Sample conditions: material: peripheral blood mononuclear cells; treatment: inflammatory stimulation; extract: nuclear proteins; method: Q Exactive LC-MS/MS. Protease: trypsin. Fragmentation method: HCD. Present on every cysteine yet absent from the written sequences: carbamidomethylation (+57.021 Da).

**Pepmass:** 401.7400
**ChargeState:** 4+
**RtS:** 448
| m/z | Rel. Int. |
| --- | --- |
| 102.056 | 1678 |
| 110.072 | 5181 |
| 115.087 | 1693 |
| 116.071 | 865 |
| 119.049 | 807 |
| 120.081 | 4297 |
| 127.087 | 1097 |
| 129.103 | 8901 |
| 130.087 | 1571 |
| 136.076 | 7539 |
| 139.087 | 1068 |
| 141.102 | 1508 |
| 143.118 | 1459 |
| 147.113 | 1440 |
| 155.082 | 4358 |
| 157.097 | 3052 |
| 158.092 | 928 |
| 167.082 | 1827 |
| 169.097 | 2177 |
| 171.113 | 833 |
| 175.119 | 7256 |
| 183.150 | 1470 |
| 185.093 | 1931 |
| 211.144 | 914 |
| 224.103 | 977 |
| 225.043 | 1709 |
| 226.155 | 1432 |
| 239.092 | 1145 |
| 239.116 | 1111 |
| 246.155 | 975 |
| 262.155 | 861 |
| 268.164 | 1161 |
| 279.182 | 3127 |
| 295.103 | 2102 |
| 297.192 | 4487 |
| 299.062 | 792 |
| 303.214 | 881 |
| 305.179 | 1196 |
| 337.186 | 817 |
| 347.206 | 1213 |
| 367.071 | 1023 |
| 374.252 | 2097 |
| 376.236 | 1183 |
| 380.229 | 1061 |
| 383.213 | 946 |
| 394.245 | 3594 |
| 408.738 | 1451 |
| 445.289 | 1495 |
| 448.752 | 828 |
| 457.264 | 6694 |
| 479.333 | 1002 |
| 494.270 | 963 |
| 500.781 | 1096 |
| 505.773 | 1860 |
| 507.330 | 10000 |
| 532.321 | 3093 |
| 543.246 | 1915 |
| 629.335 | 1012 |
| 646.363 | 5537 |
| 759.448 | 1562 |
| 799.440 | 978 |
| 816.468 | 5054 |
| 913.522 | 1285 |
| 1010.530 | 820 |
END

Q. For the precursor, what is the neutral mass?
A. 1602.931 Da, calculated as (m/z − 1.00728) × 4.

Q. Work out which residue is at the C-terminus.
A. That is arginine (R).

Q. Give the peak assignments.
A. y1 175.12; y2 303.21; y3 374.25; y4 445.29; y5 532.32; y6 646.36; y7 759.45; y7++ 380.23; y8 816.47; y8++ 408.74; y9 913.52; y9++ 457.26; y9+++ 305.18; y10++ 500.78; b2 226.16; b3 297.19; b4 394.25; b5 507.33; y1-NH3 158.09; y6-NH3 629.34; y8-NH3 799.44; y9-NH3++ 448.75; b3-H2O 279.18; b4-H2O 376.24; a5 479.33; int PG-CO 127.09; int PA-CO 141.10; int GL-CO 143.12; int PG 155.08; int PS-CO 157.10; int PS-H2O 167.08; int PA 169.10; int GL 171.11; int PL-CO 183.15; int PS 185.09; int PL 211.14; int PGL 268.16

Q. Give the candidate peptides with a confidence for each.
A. KPAPLPSPGLNSAAKR (confidence 90%)

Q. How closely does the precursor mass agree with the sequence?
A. Calculated m/z: 401.7374; error: +6.4 ppm.

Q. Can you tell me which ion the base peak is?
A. For m/z 507.330, the assignment is b5: the first 5 residues (KPAPL), charge 1+.

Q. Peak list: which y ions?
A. y1, y2, y3, y4, y5, y6, y7, y8, y9 and y10.